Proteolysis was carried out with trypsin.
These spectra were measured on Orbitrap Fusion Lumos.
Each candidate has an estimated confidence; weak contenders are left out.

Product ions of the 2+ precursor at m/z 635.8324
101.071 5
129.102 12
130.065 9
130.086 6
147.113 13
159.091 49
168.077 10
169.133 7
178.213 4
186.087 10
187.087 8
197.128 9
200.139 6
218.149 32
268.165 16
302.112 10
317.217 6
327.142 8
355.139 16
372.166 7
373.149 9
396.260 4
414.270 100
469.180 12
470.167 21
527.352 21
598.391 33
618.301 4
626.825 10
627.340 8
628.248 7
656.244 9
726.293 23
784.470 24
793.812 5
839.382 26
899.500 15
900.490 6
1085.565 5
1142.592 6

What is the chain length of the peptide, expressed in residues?
A total of 11 residues.

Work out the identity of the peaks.
414.270 y4 | 159.091 immonium W | 598.391 y6 | 218.149 y2 | 839.382 b7-H2O | 784.470 y7 | 726.293 b6-H2O | 527.352 y5 | 470.167 b4-NH3 | 355.139 b3-NH3 | 268.165 int(PVA) | 899.500 y8 | 147.113 y1 | 469.180 b4-H2O | 129.102 y1-H2O | 302.112 int(WD) | 168.077 b2-H2O | 186.087 b2 | 626.825 precursor-H2O²⁺ | 197.128 int(PV) | 373.149 int(DWA) | 656.244 b5-NH3 | 372.166 b3 | 169.133 int(PV-CO) | 317.217 y3 | 130.086 y1-NH3 | 200.139 y2-H2O | 1142.592 y10 | 1085.565 y9 | 101.071 a1 | 396.260 y4-H2O

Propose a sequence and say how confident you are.
QGWDWALPVAK
Certainty: almost certain, 99%

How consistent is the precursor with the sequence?
Calc. m/z 635.8326, error -0.3 ppm.

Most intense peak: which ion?
The peak at m/z 414.270 is y4: the last 4 residues (PVAK), charge 1+.